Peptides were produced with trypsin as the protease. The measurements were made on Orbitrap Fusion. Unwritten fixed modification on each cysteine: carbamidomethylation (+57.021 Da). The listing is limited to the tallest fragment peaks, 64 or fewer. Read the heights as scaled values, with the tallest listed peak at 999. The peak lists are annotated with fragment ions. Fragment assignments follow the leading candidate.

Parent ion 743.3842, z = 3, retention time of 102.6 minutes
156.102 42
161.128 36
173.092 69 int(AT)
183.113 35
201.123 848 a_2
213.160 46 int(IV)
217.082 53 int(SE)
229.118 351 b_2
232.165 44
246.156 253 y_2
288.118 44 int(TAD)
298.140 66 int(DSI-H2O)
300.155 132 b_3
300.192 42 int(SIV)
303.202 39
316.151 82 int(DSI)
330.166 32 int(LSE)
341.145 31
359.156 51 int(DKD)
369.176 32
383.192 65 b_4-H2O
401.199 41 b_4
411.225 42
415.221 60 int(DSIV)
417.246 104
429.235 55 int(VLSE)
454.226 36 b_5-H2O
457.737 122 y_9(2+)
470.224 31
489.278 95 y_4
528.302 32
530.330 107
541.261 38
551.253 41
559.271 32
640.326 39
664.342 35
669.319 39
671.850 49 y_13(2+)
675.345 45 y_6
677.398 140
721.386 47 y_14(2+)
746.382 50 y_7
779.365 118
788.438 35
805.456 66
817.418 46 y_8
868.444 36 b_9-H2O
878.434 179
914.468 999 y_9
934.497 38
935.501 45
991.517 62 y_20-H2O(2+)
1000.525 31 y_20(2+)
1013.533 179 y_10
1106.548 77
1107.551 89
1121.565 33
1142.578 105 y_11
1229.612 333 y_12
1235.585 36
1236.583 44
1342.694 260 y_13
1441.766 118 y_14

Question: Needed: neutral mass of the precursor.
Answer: In daltons, 2227.131, from (m/z − 1.00728) × 3.

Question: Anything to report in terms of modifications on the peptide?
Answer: None.

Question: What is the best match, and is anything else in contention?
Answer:
#1 DIATADSIVLSEVPAAADKDAR, probability 0.98

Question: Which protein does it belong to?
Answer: 4-hydroxy-3-methylbut-2-en-1-yl diphosphate synthase (ferredoxin), chloroplastic (HDS, Q4VKB7), residues 380 to 401 (not unique: other genes encoding it, 1).

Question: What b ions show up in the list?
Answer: b2, b3 and b4.

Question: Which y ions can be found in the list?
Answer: y2, y4, y6, y7, y8, y9, y10, y11, y12, y13, y14 and y20.

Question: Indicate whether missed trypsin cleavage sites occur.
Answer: 1 altogether: after K19.